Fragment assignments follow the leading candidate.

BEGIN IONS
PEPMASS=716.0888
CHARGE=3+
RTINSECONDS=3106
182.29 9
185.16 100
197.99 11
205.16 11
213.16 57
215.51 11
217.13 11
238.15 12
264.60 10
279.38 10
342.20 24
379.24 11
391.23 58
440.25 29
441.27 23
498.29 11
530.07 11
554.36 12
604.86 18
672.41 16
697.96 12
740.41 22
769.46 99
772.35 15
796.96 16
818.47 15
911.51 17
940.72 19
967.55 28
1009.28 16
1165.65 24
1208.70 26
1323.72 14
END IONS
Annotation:
391.23,y3+
672.41,y6+
769.46,y7+
1208.70,y11+
604.86,y11++
1323.72,y12+
740.41,y14++
796.96,y15++
967.55,y18++
213.16,b2+
441.27,b4+
554.36,b5+
185.16,a2+
342.20,internal LDI
379.24,internal PPAL
440.25,internal VDPK
Rank 1: IVLDILGVDPKVDPPALPFK (90%)
PTMs: none; Molecular formula: C103H168N22O27; Monoisotopic mass: 2145.2449 Da; Mass error: -0.2 ppm; Intensity explained: 71%; Cleavages seen: 9 of 19; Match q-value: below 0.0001; Protein: chitin synthase (CTHT_0030060, G0S3N8); Residues: 1124-1143; Precursor neutral mass: 2145.245 Da

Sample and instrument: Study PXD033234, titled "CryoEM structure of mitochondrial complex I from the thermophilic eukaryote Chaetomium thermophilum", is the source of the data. Sample source (organism): Thermochaetoides thermophila. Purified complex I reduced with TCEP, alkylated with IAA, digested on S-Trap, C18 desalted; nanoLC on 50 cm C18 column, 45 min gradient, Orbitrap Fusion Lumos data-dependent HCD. Experimental condition: material: purified mitochondrial complex I. Proteins were subjected to digestion with trypsin. Instrument: Orbitrap Fusion Lumos, HCD.